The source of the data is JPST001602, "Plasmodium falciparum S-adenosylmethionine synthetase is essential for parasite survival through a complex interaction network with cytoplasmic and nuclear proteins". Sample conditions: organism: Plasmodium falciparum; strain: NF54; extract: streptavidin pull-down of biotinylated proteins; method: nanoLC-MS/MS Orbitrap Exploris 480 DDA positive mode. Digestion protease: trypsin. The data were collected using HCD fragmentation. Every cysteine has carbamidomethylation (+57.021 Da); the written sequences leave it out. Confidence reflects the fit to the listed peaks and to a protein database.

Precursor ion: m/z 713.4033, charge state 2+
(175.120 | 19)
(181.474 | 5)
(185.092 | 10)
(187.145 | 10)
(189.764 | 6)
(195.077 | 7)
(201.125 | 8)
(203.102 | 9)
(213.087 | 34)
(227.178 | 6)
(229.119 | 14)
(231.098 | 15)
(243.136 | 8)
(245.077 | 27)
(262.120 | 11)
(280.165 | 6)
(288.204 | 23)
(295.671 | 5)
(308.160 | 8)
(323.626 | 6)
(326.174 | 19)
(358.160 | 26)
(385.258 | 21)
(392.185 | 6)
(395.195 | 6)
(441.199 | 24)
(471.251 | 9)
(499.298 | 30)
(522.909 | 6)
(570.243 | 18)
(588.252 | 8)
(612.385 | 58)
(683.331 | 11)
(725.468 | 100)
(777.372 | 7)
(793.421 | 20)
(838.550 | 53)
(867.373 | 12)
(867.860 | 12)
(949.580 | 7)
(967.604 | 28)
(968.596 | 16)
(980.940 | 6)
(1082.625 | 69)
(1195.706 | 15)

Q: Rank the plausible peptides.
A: ETIDEIIINPLR - 99%

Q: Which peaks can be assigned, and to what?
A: 175.120 = y1; 201.125 = ID-CO internal; 203.102 = a2; 213.087 = b2-H2O; 227.178 = II internal; 229.119 = ID internal; 231.098 = b2; 243.136 = EI internal; 245.077 = DE internal; 288.204 = y2; 326.174 = b3-H2O; 358.160 = IDE internal; 385.258 = y3; 441.199 = b4-H2O; 499.298 = y4; 570.243 = b5-H2O; 588.252 = b5; 612.385 = y5; 683.331 = b6-H2O; 725.468 = y6; 838.550 = y7; 949.580 = y8-H2O; 967.604 = y8; 1082.625 = y9; 1195.706 = y10

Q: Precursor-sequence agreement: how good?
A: Taking 713.4010 as the calculated m/z, the error equals +3.2 ppm.

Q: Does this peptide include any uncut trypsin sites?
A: None present.

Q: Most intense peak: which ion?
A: m/z 725.468 is assigned as y6, that is, the last 6 residues (IINPLR), charge 1+.